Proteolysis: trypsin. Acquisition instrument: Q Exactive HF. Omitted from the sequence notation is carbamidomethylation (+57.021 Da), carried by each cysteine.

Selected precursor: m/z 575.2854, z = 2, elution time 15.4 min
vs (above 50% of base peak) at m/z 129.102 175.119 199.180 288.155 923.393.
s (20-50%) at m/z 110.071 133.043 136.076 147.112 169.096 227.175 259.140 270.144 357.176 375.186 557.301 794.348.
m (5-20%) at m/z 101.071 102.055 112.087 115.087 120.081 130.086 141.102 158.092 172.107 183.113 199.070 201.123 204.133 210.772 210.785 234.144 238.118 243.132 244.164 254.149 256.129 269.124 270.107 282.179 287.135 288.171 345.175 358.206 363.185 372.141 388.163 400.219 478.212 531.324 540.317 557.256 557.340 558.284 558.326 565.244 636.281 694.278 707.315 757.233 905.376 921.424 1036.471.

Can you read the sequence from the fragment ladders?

With m/z 575.2854 and charge 2+, the precursor has a neutral mass of 1148.556 Da.

Start at 19.018 (water plus a proton) and follow the y series from the C-terminus:
y1 147.112: +128.094 = K
y2 234.144: +87.032 = S
y3 363.185: +129.041 = E
y4 478.212: +115.027 = D
y5 565.244: +87.032 = S
y6 636.281: +71.037 = A
y7 707.315: +71.034 = A
y8 794.348: +87.033 = S
y9 923.393: +129.045 = E
y10 1036.471: +113.078 = L/I
Last y ion to whole peptide (MH+): 113.09 = L/I

The assignment is LIESAASDESK, and calculation gives its mass as 1148.556 Da. The masses do not tell L from I, so that choice is not read from the ladders.

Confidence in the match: confident, 99%
Marked peaks: 102.055 is immonium E, 129.102 is y1-H2O, 130.086 is y1-NH3, 147.112 is y1, 199.180 is a2, 227.175 is b2, 234.144 is y2, 345.175 is y3-H2O, 363.185 is y3, 478.212 is y4, 565.244 is y5, 636.281 is y6, 707.315 is y7, 794.348 is y8, 905.376 is y9-H2O, 923.393 is y9, 1036.471 is y10